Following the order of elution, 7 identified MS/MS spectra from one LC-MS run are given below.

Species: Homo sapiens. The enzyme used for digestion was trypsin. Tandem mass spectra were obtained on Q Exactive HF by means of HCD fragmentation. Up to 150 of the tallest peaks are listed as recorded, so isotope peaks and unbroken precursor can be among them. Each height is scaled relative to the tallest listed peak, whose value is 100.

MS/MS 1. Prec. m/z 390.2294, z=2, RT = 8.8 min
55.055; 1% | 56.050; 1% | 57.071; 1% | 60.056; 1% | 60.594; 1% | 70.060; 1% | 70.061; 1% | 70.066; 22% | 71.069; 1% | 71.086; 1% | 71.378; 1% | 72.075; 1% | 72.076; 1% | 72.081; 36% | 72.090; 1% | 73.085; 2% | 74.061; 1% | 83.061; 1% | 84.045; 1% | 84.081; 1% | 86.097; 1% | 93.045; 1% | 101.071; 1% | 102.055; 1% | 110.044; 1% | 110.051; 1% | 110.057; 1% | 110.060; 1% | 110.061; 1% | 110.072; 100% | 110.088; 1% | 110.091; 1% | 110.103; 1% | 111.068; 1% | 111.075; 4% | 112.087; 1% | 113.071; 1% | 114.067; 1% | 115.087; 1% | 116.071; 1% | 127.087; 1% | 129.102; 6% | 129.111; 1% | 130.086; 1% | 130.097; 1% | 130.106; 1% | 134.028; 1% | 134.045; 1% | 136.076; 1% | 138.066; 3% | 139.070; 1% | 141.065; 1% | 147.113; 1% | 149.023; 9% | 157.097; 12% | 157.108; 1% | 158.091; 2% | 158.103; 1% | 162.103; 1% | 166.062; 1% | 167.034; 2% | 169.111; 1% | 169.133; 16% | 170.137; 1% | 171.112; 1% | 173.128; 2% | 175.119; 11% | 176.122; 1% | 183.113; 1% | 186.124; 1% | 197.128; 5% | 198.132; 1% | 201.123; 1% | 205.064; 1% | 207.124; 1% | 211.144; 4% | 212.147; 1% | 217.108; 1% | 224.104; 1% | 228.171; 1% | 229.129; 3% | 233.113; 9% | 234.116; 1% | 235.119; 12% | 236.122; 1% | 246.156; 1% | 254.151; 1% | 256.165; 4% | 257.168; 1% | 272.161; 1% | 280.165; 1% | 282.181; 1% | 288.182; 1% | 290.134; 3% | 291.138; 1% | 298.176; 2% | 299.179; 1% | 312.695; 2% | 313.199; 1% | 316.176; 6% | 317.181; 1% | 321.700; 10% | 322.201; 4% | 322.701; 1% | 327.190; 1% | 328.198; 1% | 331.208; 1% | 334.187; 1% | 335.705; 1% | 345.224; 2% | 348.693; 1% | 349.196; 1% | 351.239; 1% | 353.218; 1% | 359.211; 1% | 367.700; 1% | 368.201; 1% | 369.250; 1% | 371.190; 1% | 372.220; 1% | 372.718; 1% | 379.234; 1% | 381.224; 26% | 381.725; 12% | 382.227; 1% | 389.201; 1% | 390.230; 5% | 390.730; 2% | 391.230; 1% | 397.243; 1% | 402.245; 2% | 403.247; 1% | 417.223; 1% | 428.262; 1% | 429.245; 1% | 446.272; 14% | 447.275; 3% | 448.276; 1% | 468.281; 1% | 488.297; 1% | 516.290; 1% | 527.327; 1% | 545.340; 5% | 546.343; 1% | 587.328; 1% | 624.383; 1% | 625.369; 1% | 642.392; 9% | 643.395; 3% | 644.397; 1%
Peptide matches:
* HPVTVAR, probability 99%
Molecular formula: C34H58N12O9
Theoretical neutral mass: 778.4450 Da
Intensity explained: 78%
Species: Homo sapiens
Fragment matches: y1 175.119; y2 246.156; y3 345.224; y4 446.272; y5 545.340; y6 642.392; y6++ 321.700; b2 235.119; b3 334.187; y1-H2O 157.108; y1-NH3 158.091; y2-NH3 229.129; y3-NH3 328.198; y4-H2O 428.262; y4-NH3 429.245; y5-H2O 527.327; y6-H2O 624.383; y6-NH3 625.369; y6-H2O++ 312.695; b2-H2O 217.108; b3-H2O 316.176; b4-H2O 417.223; b5-H2O 516.290; b6-H2O 587.328; a2 207.124; precursor-H2O++ 381.224; precursor++ 390.230; int(PV-CO) 169.133; int(VA) 171.112; int(VT-CO) 173.128; int(VT-H2O) 183.113; int(PV) 197.128; int(VT) 201.123; int(TVA-H2O) 254.151; int(TVA) 272.161; int(PVT-H2O) 280.165; int(PVT) 298.176; int(PVTV) 397.243; int(PVTVA) 468.281; immonium P 70.066; immonium V 72.081; immonium T 74.061; immonium H 110.072; immonium R-NH3 112.087; immonium P isotope 71.069; immonium V isotope 73.085; int(PV-CO) isotope 170.137; y1 isotope 176.122; int(PV) isotope 198.132; b2 isotope 236.122; int(PVT) isotope 299.179; y6-H2O++ isotope 313.199; b3-H2O isotope 317.181; y6++ isotope 322.201; y6++ 2nd isotope 322.701; precursor-H2O++ isotope 381.725; precursor-H2O++ 2nd isotope 382.227; precursor++ isotope 390.730; precursor++ 2nd isotope 391.230; y4 isotope 447.275; y4 2nd isotope 448.276; y5 isotope 546.343; y6 isotope 643.395; y6 2nd isotope 644.397

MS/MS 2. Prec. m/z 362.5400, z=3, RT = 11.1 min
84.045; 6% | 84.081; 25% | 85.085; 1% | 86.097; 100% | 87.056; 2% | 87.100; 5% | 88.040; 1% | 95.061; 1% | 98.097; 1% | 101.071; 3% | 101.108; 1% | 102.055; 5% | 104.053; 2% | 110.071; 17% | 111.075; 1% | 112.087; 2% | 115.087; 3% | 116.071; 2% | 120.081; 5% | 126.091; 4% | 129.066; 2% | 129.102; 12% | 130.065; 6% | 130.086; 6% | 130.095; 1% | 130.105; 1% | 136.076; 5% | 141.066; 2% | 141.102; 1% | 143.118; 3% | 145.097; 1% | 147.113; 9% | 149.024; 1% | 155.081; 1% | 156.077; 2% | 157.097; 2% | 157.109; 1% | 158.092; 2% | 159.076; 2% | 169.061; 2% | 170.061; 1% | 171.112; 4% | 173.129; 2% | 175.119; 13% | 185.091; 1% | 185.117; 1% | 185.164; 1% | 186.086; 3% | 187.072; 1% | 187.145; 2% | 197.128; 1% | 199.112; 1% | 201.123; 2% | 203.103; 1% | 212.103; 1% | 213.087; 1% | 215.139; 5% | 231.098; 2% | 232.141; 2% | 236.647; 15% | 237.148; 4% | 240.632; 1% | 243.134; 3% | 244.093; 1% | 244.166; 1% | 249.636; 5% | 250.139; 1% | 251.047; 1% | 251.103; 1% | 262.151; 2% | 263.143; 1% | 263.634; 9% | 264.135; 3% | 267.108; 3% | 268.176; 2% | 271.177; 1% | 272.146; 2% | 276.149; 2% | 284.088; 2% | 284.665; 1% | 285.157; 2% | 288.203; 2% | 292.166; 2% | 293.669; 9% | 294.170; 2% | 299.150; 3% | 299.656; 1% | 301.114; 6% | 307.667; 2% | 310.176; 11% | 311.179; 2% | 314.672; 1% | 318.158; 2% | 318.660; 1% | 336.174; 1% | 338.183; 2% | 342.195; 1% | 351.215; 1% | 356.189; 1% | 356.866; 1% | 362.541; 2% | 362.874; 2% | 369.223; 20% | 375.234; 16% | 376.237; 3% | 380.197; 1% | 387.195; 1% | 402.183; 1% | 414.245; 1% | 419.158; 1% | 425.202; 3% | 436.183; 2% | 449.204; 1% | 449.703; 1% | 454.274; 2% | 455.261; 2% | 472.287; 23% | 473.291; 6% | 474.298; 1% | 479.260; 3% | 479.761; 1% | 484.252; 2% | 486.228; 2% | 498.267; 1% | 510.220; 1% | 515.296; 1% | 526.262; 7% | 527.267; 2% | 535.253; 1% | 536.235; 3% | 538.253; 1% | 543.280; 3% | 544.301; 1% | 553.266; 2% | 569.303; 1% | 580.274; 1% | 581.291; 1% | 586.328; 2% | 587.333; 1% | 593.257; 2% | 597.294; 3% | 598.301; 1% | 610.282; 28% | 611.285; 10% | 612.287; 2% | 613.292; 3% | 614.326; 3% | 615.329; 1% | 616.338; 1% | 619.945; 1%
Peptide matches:
* KREEAPSLR, probability 90%
* TIRTPNIDR, probability 5%
More than one sequence is compatible with the scan.
Molecular formula: C45H80N16O15
Theoretical neutral mass: 1084.5989 Da
Intensity explained: 52%
Fragment matches under the best match: y1 175.119; y2 288.203; y3 375.234; y4 472.287; y4++ 236.647; y8++ 479.260; b3 414.245; b4 543.280; b4++ 272.146; b5 614.326; b5++ 307.667; b6++ 356.189; y1-H2O 157.109; y1-NH3 158.092; y2-NH3 271.177; y4-H2O 454.274; y4-NH3 455.261; b2-NH3 268.176; b3-NH3++ 199.112; b4-NH3 526.262; b4-H2O++ 263.143; b4-NH3++ 263.634; b5-NH3 597.294; b5-NH3++ 299.150; a1 101.108; a4 515.296; a5 586.328; precursor-NH3+++ 356.866; precursor+++ 362.541; int(PS-CO) 157.097; int(SL-CO) 173.129; int(PS) 185.091; int(SL) 201.123; int(REEA) 486.228; immonium E-H2O 84.045; immonium K-NH3 84.081; immonium L/I 86.097; immonium E 102.055; immonium R-NH3 112.087; immonium K-NH3 isotope 85.085; immonium L/I isotope 87.100; y4++ isotope 237.148; b4-NH3++ isotope 264.135; precursor+++ isotope 362.874; y3 isotope 376.237; y4 isotope 473.291; y4 2nd isotope 474.298; y8++ isotope 479.761; b4-NH3 isotope 527.267; a5 isotope 587.333; b5-NH3 isotope 598.301; b5 isotope 615.329

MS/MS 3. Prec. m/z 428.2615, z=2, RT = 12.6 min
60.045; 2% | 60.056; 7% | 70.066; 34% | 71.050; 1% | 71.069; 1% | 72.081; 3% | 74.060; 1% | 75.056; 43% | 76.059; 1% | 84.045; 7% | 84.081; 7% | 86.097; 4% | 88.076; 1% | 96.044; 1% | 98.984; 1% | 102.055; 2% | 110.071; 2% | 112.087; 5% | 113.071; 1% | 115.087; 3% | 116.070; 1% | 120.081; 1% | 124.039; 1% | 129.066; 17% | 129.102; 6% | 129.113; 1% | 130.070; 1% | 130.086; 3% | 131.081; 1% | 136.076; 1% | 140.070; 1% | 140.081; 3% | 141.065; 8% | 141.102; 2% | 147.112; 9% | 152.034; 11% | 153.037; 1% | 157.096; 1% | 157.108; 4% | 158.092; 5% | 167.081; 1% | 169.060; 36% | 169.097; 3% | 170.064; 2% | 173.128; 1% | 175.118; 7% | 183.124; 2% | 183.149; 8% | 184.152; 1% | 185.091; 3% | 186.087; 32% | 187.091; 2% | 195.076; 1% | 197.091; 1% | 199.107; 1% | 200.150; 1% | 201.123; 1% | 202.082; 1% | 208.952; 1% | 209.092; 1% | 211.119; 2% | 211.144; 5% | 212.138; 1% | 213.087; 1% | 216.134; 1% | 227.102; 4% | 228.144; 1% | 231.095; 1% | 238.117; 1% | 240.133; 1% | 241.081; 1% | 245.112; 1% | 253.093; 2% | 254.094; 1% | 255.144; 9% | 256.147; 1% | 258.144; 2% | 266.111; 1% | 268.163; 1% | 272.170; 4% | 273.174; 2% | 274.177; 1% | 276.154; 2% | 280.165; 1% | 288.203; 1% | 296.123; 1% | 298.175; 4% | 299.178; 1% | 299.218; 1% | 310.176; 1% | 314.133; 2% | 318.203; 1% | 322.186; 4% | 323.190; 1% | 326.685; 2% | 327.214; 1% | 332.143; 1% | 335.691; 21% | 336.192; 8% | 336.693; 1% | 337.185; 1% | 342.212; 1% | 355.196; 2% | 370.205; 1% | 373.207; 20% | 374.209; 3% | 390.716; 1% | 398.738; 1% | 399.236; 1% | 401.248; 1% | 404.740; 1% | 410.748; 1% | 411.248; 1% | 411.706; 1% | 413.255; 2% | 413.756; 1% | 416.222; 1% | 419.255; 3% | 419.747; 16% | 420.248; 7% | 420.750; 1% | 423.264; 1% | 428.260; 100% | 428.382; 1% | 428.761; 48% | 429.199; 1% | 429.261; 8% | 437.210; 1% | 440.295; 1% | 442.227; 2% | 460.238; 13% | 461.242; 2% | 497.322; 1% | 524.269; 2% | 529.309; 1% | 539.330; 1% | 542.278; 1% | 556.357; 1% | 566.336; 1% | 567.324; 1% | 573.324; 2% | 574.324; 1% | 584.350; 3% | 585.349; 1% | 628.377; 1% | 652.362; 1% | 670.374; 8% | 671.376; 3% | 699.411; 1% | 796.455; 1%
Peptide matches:
* RAVLGSPR, probability 99%
Molecular formula: C36H66N14O10
Theoretical neutral mass: 854.5086 Da
Intensity explained: 43%
Species: Homo sapiens
Fragment matches: y1 175.118; y2 272.170; y4 416.222; y5 529.309; y6 628.377; y7 699.411; b2 228.144; b3 327.214; b4 440.295; b5 497.322; b6 584.350; y1-H2O 157.108; y1-NH3 158.092; y2-NH3 255.144; b2-NH3 211.119; b4-NH3 423.264; b4-NH3++ 212.138; b6-H2O 566.336; b6-NH3 567.324; a1 129.113; a2 200.150; a3 299.218; a6 556.357; precursor-H2O++ 419.255; precursor-NH3++ 419.747; precursor++ 428.260; int(LGS-H2O) 240.133; int(LGS) 258.144; int(LGSP) 355.196; immonium S 60.045; immonium P 70.066; immonium V 72.081; immonium L/I 86.097; immonium R-NH3 112.087; immonium P isotope 71.069; y2-NH3 isotope 256.147; precursor-NH3++ isotope 420.248; precursor-NH3++ 2nd isotope 420.750; precursor++ isotope 428.761; precursor++ 2nd isotope 429.261; b6 isotope 585.349
Another precursor seems to contribute: GQPLSPEK, charge 2, m/z 428.23; its peaks: y1 147.112; b2 186.087; y2 276.154; y3 373.207; y4 460.238; y5 573.324; y6 670.374

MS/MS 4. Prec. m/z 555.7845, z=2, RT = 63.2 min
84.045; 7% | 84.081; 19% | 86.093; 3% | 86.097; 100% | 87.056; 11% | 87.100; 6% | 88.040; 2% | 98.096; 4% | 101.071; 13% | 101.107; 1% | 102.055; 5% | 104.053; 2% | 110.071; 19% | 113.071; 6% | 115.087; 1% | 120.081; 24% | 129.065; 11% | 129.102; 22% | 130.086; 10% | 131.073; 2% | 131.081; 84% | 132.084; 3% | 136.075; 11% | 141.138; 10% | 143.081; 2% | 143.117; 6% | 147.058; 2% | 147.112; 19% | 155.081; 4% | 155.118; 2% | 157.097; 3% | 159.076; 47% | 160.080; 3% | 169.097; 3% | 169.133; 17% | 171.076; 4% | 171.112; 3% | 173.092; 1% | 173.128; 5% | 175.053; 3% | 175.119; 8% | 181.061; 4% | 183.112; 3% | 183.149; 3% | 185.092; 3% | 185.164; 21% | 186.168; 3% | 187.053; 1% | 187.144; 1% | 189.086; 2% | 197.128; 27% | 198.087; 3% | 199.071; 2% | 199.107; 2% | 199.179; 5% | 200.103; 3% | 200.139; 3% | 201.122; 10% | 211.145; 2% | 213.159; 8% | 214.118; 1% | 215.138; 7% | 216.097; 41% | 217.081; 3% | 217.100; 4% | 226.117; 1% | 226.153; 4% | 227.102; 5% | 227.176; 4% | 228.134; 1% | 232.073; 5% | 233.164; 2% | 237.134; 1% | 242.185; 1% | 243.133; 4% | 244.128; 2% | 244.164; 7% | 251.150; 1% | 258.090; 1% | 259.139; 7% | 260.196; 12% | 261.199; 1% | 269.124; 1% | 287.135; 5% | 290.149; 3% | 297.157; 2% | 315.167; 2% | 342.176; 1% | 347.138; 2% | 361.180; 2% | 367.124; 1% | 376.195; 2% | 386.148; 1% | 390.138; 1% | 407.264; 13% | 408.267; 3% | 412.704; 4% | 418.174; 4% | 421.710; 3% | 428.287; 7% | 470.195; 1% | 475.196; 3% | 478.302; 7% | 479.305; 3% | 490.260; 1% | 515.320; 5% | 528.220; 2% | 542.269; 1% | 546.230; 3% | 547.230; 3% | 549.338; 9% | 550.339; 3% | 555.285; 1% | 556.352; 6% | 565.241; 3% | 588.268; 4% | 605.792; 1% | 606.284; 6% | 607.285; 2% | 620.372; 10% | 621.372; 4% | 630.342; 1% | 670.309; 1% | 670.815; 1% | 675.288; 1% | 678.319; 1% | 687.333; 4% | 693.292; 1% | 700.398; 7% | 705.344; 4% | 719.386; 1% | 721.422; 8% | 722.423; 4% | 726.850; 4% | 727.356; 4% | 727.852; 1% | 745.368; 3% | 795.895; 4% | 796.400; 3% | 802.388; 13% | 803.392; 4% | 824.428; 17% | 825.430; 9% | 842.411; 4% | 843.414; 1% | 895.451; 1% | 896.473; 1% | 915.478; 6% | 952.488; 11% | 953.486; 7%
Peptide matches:
* SAGACTAAAFLK, probability 99%
Molecular formula: C48H79N13O15S
Theoretical neutral mass: 1109.5539 Da
Intensity explained: 58%
Species: Homo sapiens
Fragment matches: y1 147.112; y2 260.196; y3 407.264; y4 478.302; y5 549.338; y6 620.372; y7 721.422; y8 824.428; y10 952.488; b2 159.076; b3 216.097; b4 287.135; y1-H2O 129.102; y1-NH3 130.086; y2-H2O 242.185; b3-H2O 198.087; b4-H2O 269.124; a2 131.081; a4 259.139; int(AG-CO) 101.071; int(AA-CO) 115.087; int(AG) 129.065; int(AA) 143.081; int(AC-CO) 147.058; int(TA-H2O) 155.081; int(TA) 173.092; int(AC) 175.053; int(AGA) 200.103; int(AAA) 214.118; int(TAA-H2O) 226.117; int(GAC) 232.073; int(TAA) 244.128; int(AAF) 290.149; int(TAAA) 315.167; int(ACTA) 347.138; immonium K-NH3 84.081; immonium L/I 86.097; immonium K 101.107; immonium F 120.081; immonium L/I isotope 87.100; a2 isotope 132.084; b2 isotope 160.080; b3 isotope 217.100; y2 isotope 261.199; y3 isotope 408.267; y4 isotope 479.305; y5 isotope 550.339; y6 isotope 621.372; y7 isotope 722.423; y8 isotope 825.430; y10 isotope 953.486

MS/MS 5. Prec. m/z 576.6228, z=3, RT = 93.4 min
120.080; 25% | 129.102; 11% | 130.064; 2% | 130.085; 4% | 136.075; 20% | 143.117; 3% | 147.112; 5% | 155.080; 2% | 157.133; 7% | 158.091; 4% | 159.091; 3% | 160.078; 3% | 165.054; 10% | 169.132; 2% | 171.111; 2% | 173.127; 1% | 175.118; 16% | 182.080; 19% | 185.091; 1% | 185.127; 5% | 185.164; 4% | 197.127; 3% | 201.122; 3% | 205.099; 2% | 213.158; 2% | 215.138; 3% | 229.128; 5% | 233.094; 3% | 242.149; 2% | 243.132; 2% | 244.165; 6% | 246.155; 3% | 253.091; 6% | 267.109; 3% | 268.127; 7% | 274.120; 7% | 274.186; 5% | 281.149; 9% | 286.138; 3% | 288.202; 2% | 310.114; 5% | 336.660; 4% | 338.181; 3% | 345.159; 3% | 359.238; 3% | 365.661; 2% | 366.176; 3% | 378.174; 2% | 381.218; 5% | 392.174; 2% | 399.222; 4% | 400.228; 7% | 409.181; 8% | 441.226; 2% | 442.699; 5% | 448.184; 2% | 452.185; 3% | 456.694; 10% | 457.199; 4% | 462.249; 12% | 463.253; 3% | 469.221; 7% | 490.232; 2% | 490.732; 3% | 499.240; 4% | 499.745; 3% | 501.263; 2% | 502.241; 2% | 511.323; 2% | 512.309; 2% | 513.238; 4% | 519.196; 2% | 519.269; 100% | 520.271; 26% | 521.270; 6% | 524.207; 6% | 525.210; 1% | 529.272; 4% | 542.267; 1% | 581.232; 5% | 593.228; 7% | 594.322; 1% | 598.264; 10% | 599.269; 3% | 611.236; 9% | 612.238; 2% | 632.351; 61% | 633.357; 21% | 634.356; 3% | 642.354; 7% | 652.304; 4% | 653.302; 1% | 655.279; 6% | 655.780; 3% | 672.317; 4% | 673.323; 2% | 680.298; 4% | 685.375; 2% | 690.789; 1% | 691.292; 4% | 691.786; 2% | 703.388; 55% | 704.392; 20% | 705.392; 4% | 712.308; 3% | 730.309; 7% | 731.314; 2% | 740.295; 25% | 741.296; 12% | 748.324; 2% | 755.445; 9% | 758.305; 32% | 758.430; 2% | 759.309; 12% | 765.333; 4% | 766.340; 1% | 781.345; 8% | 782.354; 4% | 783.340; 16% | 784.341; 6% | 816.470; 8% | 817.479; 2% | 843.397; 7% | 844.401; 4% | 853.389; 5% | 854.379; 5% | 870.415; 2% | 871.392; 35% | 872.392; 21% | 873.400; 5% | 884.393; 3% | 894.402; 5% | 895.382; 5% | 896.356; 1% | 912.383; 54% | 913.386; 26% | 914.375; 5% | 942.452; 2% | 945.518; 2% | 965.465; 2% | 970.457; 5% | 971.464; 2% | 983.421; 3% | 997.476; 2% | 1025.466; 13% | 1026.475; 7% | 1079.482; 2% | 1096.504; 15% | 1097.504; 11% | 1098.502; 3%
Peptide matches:
* MTVHEGQELALGCLAR, probability 99%
Molecular formula: C72H122N22O23S2
Theoretical neutral mass: 1726.8495 Da
Intensity explained: 55%
Species: Homo sapiens
Fragment matches: y1 175.118; y2 246.155; y3 359.238; y4 462.249; y5 519.269; y6 632.351; y7 703.388; y8 816.470; y9 945.518; b2 233.094; b4 469.221; b5 598.264; b6 655.279; b7 783.340; b7++ 392.174; b8 912.383; b8++ 456.694; b9 1025.466; b9++ 513.238; b10 1096.504; y1-NH3 158.091; y2-NH3 229.128; y5-NH3 502.241; y8-NH3++ 400.228; b7-H2O 765.333; b8-NH3++ 448.184; b10-NH3 1079.482; a2 205.099; a4 441.226; a8 884.393; a9 997.476; int(LG-CO) 143.117; int(LA-CO) 157.133; int(LG) 171.111; int(TV-CO) 173.127; int(LA) 185.127; int(TV) 201.122; int(EL-CO) 215.138; int(ALG) 242.149; int(EL) 243.132; int(HE) 267.109; int(LGC) 274.120; int(TVH) 338.181; int(ALGC) 345.159; int(VHE) 366.176; int(HEGQ) 452.185; b8++ isotope 457.199; y4 isotope 463.253; y5 isotope 520.271; b5 isotope 599.269; y6 isotope 633.357; y6 2nd isotope 634.356; y7 isotope 704.392; y7 2nd isotope 705.392; b7-H2O isotope 766.340; b7 isotope 784.341; y8 isotope 817.479; b8 isotope 913.386; b9 isotope 1026.475; b10 isotope 1097.504; b10 2nd isotope 1098.502

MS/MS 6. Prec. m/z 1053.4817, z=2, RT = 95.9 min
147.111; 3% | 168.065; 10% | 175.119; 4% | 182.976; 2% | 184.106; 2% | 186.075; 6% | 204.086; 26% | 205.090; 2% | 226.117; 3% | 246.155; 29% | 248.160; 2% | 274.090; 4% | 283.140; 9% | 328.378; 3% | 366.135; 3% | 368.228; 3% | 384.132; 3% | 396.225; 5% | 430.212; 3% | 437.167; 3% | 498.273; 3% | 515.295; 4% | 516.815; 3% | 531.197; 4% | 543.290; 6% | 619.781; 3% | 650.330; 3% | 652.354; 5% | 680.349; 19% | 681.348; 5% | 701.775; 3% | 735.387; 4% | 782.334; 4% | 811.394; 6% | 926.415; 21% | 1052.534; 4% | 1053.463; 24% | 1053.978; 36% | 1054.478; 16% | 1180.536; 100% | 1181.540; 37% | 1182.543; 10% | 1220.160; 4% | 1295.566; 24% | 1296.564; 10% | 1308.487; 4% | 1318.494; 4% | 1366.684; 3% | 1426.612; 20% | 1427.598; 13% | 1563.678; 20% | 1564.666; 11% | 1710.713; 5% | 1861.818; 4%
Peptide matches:
* GPQLFHMDPSGTFVQCDAR, probability 90%
Molecular formula: C91H136N26O28S2
Theoretical neutral mass: 2104.9459 Da
Intensity explained: 63%
Species: Homo sapiens
Fragment matches: y1 175.119; y2 246.155; y11 1180.536; y12 1295.566; y13 1426.612; y14 1563.678; y14++ 782.334; y15 1710.713; b3 283.140; b4 396.225; b5 543.290; b6 680.349; b7 811.394; b8 926.415; a4 368.228; a5 515.295; a6 652.354; int(PQ) 226.117; int(HMD) 384.132; int(FHMD) 531.197; b6 isotope 681.348; y11 isotope 1181.540; y11 2nd isotope 1182.543; y12 isotope 1296.564

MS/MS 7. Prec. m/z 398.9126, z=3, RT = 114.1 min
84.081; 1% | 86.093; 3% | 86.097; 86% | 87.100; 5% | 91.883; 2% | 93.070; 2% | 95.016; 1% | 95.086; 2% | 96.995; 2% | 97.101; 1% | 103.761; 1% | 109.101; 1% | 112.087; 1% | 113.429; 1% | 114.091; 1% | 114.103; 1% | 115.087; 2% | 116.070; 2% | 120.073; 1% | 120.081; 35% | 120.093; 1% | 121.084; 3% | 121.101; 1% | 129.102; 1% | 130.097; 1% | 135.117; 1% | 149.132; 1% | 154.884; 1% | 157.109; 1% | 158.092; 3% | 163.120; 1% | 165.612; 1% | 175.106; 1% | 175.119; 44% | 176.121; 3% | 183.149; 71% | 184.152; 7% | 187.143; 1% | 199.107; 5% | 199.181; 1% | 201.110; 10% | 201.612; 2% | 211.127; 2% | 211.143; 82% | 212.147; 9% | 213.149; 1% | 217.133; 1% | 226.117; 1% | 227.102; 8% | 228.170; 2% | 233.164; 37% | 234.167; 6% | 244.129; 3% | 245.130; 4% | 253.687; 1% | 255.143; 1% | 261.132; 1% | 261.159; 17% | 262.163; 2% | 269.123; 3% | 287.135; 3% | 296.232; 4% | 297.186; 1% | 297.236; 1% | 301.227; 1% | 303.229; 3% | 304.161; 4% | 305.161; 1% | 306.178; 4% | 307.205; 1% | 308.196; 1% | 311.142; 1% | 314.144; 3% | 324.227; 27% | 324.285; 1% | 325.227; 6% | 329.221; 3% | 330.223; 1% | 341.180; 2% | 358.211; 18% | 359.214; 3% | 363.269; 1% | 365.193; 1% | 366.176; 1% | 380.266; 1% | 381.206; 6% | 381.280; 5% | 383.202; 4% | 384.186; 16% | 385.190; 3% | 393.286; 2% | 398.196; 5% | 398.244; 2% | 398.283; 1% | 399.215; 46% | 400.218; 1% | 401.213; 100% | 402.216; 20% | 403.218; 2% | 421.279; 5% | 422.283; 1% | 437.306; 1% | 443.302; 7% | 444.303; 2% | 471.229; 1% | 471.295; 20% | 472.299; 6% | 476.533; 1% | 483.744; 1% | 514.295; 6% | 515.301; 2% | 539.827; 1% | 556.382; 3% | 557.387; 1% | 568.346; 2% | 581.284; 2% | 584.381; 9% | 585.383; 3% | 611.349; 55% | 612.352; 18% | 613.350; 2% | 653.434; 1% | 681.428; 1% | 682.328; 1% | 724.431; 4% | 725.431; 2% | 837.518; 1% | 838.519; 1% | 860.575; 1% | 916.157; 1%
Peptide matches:
* FIPLIPIPER, probability 99%
Molecular formula: C59H95N13O13
Theoretical neutral mass: 1193.7172 Da
Intensity explained: 85%
Species: Homo sapiens
Fragment matches: y1 175.119; y2 304.161; y3 401.213; y3++ 201.110; y4 514.295; y5 611.349; y5++ 306.178; y6 724.431; y7 837.518; b2 261.159; b3 358.211; b4 471.295; b5 584.381; b6 681.428; y1-H2O 157.109; y1-NH3 158.092; y2-NH3 287.135; y3-H2O 383.202; y3-NH3 384.186; a2 233.164; a4 443.302; a5 556.382; a6 653.434; int(IP-CO) 183.149; int(PE-CO) 199.107; int(IP) 211.143; int(PE) 227.102; int(PIP) 308.196; int(IPL) 324.227; int(PLIP) 421.279; immonium L/I 86.097; immonium R-NH3 112.087; immonium F 120.081; immonium L/I isotope 87.100; immonium F isotope 121.084; y1 isotope 176.121; int(IP-CO) isotope 184.152; y3++ isotope 201.612; int(IP) isotope 212.147; int(IP) 2nd isotope 213.149; a2 isotope 234.167; b2 isotope 262.163; int(IPL) isotope 325.227; b3 isotope 359.214; y3-NH3 isotope 385.190; y3 isotope 402.216; y3 2nd isotope 403.218; int(PLIP) isotope 422.283; a4 isotope 444.303; b4 isotope 472.299; y4 isotope 515.301; a5 isotope 557.387; b5 isotope 585.383; y5 isotope 612.352; y5 2nd isotope 613.350; y6 isotope 725.431; y7 isotope 838.519